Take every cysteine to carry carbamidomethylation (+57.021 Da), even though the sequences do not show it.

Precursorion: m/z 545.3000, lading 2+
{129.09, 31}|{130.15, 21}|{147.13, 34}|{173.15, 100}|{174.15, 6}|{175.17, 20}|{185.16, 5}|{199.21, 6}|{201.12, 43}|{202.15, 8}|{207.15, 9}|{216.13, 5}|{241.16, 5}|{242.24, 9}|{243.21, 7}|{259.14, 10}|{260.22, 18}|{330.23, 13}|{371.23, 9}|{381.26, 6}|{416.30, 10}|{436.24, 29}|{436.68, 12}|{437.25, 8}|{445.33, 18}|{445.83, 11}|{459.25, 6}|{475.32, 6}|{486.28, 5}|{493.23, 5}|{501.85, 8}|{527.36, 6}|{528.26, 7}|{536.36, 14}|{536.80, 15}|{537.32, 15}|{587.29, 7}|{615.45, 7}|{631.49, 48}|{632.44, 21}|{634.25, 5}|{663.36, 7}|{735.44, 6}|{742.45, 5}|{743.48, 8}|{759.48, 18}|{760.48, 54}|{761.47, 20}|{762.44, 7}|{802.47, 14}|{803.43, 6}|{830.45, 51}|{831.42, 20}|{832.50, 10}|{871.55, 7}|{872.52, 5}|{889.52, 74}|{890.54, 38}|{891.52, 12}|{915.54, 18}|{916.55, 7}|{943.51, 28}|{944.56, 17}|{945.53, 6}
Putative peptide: no peptide assigned
Neutral mass: 1088.585 Da

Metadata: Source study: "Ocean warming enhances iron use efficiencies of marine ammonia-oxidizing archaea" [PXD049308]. Organism(s): Nitrosopumilus maritimus SCM1. Sample conditions: strain: SCM1; material: whole cells; medium: trace metal clean medium with 1 mM ammonia. Digested with trypsin. The spectra were recorded on Orbitrap Fusion. Expect fragment mass errors of up to 0.5 m/z.